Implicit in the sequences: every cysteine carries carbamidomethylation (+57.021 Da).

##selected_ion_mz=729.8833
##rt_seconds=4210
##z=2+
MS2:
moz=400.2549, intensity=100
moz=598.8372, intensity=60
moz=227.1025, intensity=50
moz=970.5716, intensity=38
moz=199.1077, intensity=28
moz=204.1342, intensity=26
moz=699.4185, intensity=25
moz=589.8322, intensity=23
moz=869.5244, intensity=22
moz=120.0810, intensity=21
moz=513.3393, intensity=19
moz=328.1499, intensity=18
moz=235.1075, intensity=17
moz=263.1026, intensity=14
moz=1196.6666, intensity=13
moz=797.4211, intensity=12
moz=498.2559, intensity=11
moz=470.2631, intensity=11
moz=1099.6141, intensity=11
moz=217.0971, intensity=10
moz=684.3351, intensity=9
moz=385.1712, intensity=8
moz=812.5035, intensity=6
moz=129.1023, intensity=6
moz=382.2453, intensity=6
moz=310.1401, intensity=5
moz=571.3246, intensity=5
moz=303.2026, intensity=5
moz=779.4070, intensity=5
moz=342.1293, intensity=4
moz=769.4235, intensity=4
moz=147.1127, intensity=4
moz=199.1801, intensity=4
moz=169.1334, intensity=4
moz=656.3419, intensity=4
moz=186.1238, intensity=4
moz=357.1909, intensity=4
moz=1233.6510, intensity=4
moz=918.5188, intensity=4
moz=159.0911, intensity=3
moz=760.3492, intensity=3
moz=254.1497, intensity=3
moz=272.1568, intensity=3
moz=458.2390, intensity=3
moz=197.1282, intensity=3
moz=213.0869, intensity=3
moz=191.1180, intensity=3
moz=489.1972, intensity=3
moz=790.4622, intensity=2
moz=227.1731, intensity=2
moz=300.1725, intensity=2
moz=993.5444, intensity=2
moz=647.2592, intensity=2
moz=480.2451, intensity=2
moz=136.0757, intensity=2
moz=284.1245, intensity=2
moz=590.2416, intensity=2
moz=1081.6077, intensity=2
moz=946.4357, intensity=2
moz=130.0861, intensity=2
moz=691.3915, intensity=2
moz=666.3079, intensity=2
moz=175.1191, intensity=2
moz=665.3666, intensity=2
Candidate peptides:
#1 FDPETGIWLPVGK | 99%
PTMs: none | Molecular formula: C70H103N15O19 | Monoisotopic mass: 1457.7555 Da | Error: -2.3 ppm | Share of listed intensity explained: 87% | Backbone bonds with an ion: 11 of 12 | Organism: Psylliodes chrysocephalus | Precursor neutral mass: 1457.752 Da | Stretches of unproven order: F1-D2
Peak identities:
147.1127	y1
204.1342	y2
303.2026	y3
400.2549	y4
513.3393	y5
699.4185	y6
812.5035	y7
869.5244	y8
970.5716	y9
1099.6141	y10
1196.6666	y11
598.8372	y11^2
263.1026	b2
489.1972	b4
590.2416	b5
760.3492	b7
946.4357	b8
129.1023	y1-H2O
130.0861	y1-NH3
186.1238	y2-H2O
382.2453	y4-H2O
1081.6077	y10-H2O
589.8322	y11-H2O^2
235.1075	a2
169.1334	internal PV-CO
197.1282	internal PV
199.1077	internal PE-CO
213.0869	internal DP
227.1025	internal PE
254.1497	internal PVG
300.1725	internal IW
310.1401	internal PET-H2O
328.1499	internal PET
342.1293	internal DPE
357.1909	internal GIW
385.1712	internal PETG
458.2390	internal TGIW
498.2559	internal PETGI
684.3351	internal PETGIW
120.0810	Imm-F
159.0911	Imm-W

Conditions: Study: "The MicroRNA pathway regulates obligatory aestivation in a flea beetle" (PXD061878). Species: Psylliodes chrysocephalus. Sample details: material: whole body, adult females (pool of 4). The proteins underwent trypsin digestion. Instrument: Q Exactive (fragmentation by HCD).